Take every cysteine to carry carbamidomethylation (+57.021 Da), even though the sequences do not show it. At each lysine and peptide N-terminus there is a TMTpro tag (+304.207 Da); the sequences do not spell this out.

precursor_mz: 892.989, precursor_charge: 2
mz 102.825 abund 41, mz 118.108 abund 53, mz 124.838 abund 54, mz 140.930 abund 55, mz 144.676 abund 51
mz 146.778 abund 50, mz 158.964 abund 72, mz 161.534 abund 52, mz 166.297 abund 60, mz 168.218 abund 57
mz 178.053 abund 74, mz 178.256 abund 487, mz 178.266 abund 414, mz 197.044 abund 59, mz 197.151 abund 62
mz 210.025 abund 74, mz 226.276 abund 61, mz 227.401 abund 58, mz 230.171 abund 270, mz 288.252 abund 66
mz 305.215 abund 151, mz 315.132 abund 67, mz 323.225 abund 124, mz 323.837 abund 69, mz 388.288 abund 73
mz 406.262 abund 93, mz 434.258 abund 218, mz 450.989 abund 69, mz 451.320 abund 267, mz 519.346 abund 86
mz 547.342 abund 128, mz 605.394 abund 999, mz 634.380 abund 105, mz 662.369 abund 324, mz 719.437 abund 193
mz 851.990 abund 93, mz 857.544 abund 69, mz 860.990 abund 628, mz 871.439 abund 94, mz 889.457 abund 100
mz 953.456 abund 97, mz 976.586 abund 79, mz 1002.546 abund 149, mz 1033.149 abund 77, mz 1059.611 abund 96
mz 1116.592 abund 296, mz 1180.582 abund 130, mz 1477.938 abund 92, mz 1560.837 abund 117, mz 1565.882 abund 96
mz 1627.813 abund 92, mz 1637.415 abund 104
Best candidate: EIDM(ox)GSLNPGK
Conf.: 0.99
Bond coverage: 7 of 10; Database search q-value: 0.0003; Protein match: Hexokinase-2 (Hk2, O08528); Position in protein: 280-290; Organism: Mus musculus; Neutral mass: 1783.963 Da
Peak identities:
y3 605.394
precursor-CH4SO++ 860.990
b3 662.369
b8-CH4SO 1116.592
y1 451.320
b1 434.258
y4 719.437
whole tag 305.215
b7-CH4SO 1002.546
b8 1180.582
b2 547.342
a3 634.380
b6-CH4SO 889.457
b6 953.456
y8-CH4SO 1059.611
a1 406.262
a2 519.346

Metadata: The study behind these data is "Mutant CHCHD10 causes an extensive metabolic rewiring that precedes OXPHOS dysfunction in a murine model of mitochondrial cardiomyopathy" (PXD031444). Origin (species): Mus musculus. The sample: material: heart. Digestion was done with trypsin. Fragment spectra were generated by HCD and measured on Orbitrap Fusion Lumos.